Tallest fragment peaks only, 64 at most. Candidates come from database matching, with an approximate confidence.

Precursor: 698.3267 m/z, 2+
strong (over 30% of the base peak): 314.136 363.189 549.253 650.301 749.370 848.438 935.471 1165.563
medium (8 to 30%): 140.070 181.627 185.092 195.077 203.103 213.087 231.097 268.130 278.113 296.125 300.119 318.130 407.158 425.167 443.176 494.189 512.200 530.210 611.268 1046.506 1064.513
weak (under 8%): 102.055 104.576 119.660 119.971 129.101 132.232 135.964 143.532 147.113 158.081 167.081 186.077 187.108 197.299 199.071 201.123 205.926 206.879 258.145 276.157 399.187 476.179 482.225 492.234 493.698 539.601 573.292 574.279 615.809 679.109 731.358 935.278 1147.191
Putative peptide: ETTESVVTGESEK
Confidence: firm
Other candidates: none in contention
Formula: C56H94N14O27; Mass error: -1.7 ppm; Intensity explained: 72%; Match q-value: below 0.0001; Observed mass: 1394.639 Da; Residues whose order the peaks leave open: E1-T2
Fragment matches: y(1)+ +K at 147.11, y(2)+ +E at 276.16, y(3)+ +S at 363.19, y(4)+ +E at 492.23, y(5)+ +G at 549.25, y(6)+ +T at 650.30, y(7)+ +V at 749.37, y(8)+ +V at 848.44, y(9)+ +S at 935.47, y(10)+ +E at 1064.51, y(11)+ +T at 1165.56, b(2)+ +ET at 231.10, y(1)-H2O+ at 129.10, y(2)-H2O+ at 258.15, y(7)-H2O+ at 731.36, y(10)-H2O+ at 1046.51, y(11)-H2O++ at 574.28, b(2)-H2O+ at 213.09, b(3)-H2O+ at 314.14, b(4)-H2O+ at 443.18, b(5)-H2O+ at 530.21, a(1)+ at 102.06, a(2)+ at 203.10, int. SV at 187.11, int. VT at 201.12, int. TES-H2O at 300.12, int. TES at 318.13

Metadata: Sample source (organism): Arabidopsis thaliana. Sample details: genotype: DCS1 overexpression (YFP tag); treatment: immunoprecipitation bait DCS1 (YFP tag). Enzyme used for proteolysis: trypsin. The measurements used Orbitrap Fusion as the mass spectrometer and HCD for fragmentation.